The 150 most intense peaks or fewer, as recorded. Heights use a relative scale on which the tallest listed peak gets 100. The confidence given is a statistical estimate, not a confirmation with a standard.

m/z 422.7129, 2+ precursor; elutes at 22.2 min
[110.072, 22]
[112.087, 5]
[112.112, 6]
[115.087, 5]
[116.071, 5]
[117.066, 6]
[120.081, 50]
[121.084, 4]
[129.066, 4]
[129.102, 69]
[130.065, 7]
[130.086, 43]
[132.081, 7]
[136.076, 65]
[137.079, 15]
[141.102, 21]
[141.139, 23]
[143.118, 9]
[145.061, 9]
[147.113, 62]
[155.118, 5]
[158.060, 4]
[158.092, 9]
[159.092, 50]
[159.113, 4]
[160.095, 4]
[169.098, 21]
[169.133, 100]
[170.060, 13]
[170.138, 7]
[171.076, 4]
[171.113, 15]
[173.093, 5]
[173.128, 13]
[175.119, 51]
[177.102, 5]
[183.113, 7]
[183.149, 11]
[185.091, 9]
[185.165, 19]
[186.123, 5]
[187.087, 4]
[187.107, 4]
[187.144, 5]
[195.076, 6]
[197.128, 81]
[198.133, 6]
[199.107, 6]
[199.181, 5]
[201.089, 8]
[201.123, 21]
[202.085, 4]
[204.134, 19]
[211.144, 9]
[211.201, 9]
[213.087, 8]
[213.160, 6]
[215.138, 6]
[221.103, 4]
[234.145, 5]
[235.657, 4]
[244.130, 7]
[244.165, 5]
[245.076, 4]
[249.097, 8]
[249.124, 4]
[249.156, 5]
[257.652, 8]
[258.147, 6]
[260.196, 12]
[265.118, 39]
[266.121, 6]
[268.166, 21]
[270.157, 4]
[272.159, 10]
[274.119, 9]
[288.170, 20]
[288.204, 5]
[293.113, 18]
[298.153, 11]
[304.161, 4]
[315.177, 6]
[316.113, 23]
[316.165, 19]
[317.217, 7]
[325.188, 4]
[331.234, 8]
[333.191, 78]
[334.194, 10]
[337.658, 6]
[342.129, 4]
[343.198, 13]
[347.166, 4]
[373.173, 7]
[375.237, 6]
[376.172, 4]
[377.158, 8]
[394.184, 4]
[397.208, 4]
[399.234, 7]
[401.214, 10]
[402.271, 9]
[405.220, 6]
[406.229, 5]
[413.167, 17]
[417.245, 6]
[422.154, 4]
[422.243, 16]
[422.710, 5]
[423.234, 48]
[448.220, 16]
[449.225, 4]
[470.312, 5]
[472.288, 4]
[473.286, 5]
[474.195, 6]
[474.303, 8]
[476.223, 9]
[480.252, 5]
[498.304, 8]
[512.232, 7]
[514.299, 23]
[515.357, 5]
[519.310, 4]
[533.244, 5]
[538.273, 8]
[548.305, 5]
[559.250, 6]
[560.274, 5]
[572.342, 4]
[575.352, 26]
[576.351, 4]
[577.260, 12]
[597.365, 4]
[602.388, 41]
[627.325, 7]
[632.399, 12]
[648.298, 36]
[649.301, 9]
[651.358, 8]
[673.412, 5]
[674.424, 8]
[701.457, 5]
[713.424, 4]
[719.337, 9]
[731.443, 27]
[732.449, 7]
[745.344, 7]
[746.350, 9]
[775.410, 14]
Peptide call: [+26.0157]-VAAEDWK
ID confidence: fairly confident, 85%
Theoretical neutral mass: 843.4127 Da | Intensity explained: 35% | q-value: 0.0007
Fragment matches: 129.102 -> y1-H2O+, 130.086 -> y1-NH3+, 147.113 -> y1+, 159.092 -> imm(W), 160.095 -> imm(W) M+1, 169.133 -> a2+, 170.138 -> a2+ M+1, 197.128 -> b2+, 198.133 -> b2+ M+1, 268.166 -> b3+, 316.113 -> internal AED, 316.165 -> y2-NH3+, 333.191 -> y2+, 334.194 -> y2+ M+1, 397.208 -> b4+, 422.710 -> parent++, 448.220 -> y3+, 449.225 -> y3+ M+1, 512.232 -> b5+, 559.250 -> y4-H2O+, 577.260 -> y4+, 648.298 -> y5+, 649.301 -> y5+ M+1, 719.337 -> y6+

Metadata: Sampled organism(s): Homo sapiens. Sample details: extract: 3-10 kDa ultrafiltration fraction. Proteins were subjected to digestion with trypsin. Spectra from Orbitrap Fusion Lumos, fragmentation method HCD.